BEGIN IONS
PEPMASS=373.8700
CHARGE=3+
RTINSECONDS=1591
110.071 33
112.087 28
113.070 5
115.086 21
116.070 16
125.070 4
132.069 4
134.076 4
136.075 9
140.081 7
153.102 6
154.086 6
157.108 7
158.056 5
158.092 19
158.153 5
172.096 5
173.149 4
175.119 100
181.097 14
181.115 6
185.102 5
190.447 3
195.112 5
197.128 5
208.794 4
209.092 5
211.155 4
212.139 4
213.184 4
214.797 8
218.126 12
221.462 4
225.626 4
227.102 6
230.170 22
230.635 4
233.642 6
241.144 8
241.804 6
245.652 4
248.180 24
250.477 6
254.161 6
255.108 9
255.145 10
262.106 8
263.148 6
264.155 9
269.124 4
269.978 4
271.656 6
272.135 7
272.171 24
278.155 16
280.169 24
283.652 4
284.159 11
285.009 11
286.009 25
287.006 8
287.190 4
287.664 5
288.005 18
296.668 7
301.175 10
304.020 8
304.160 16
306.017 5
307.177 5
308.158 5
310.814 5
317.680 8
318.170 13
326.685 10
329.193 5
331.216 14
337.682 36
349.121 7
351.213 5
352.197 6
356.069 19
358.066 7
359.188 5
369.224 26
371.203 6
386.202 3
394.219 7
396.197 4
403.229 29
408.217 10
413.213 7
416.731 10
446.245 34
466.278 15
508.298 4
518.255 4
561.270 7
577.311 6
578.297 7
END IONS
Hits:
1) [TMT6plex]-TDDRVER, probability 99%
Elemental formula: C42[13C]4H79N14[15N]O17
Theoretical neutral mass: 1118.5883 Da
Matched intensity: 34%
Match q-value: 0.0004
Taxon: Homo sapiens
Residues whose order the peaks leave open: none
Fragment ions: 175.119 -> y1; 337.682 -> y5 2+; 446.245 -> b2; 403.229 -> y3; 112.087 -> imm. R-NH3; 280.169 -> y4 2+; 230.170 -> whole tag; 158.092 -> y1-NH3; 304.160 -> y2; 331.216 -> b1; 157.108 -> y1-H2O; 561.270 -> b3; 271.656 -> y4-NH3 2+; 371.203 -> int. DRV; 359.188 -> b4 2+; 386.202 -> y3-NH3

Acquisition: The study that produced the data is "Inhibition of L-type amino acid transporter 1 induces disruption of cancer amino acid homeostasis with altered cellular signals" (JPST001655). This one is from Homo sapiens. Sample details: material: biliary tract cancer cells; strain: KKU-100; time: 15 min; extract: Fe(III)-IMAC phosphopeptide enrichment. Digestion: trypsin. The measurements were made on Q Exactive.